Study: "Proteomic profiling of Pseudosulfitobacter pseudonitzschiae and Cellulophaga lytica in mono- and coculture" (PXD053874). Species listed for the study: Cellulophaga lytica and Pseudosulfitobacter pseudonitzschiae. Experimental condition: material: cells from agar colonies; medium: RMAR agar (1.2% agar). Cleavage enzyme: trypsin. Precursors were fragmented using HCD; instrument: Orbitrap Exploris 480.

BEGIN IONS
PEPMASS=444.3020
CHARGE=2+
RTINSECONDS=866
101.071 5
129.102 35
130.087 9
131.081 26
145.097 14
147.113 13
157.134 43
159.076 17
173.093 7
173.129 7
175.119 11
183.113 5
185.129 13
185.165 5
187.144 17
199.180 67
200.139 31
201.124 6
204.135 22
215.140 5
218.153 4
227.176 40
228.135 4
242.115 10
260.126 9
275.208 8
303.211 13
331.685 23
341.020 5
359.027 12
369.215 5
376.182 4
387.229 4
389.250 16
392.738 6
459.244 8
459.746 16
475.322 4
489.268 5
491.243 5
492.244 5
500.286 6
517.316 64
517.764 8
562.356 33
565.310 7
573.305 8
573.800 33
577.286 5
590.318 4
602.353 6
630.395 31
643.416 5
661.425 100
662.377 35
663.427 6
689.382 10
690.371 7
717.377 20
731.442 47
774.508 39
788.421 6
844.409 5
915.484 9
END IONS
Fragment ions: {"147.113": "y1 +K", "275.208": "y2 +K", "475.322": "y4 +SL", "562.356": "y5 +S", "661.425": "y6 +V", "774.508": "y7 +L", "227.176": "b2 +IL", "129.102": "y1-H2O", "130.087": "y1-NH3", "643.416": "y6-H2O", "199.180": "a2"}
Likeliest peptide: ILVSSLKK (0.99)
PTMs: none | Elemental formula: C41H78N10O11 | Calculated monoisotopic mass: 886.5852 Da | Matched intensity: 33% | Bond coverage: 6 of 7 | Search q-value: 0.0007 | Neutral mass: 886.589 Da
Likely interfering peptide: SATIQTIR (2+), giving b2 159.076, y1 175.119, b3 260.126, y3 389.250, y5 630.395, y6 731.442